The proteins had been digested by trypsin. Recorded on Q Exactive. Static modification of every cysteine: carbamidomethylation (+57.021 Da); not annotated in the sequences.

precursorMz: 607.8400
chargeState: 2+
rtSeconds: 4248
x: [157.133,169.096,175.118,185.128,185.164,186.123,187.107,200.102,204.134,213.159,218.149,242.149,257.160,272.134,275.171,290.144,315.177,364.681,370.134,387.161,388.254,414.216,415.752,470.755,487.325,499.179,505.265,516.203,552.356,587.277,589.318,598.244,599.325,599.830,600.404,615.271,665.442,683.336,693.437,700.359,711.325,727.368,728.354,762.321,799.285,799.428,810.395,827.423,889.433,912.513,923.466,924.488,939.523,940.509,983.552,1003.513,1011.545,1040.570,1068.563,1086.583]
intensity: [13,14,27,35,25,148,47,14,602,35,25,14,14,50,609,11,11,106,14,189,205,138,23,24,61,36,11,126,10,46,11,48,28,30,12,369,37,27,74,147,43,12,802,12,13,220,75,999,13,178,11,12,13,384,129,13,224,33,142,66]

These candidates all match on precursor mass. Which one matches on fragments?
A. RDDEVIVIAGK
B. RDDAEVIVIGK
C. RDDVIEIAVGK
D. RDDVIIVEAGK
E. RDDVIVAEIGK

It's A: RDDEVIVIAGK. Matched b and y ions per candidate: 17 for A, 5 for B, 9 for C, 9 for D and 6 for E.

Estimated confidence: almost certain
Fragment ions: IA-CO internal 157.133 | IA internal 185.128 | VI-CO internal 185.164 | y2-H2O 186.123 | y2-NH3 187.107 | y2 204.134 | VI internal 213.159 | IAG internal 242.149 | y3-H2O 257.160 | b2 272.134 | y3 275.171 | b6^2 364.681 | b3-NH3 370.134 | b3 387.161 | y4 388.254 | b7^2 414.216 | b8^2 470.755 | y5 487.325 | b4-NH3 499.179 | b4 516.203 | a5 587.277 | b5-NH3 598.244 | precursor-NH3^2 599.325 | precursor-NH3^2 isotope 599.830 | y6 600.404 | b5 615.271 | a6 700.359 | b6-NH3 711.325 | b6 728.354 | a7 799.428 | b7-NH3 810.395 | b7 827.423 | a8 912.513 | b8 940.509 | a9 983.552 | b9 1011.545 | a10 1040.570 | b10 1068.563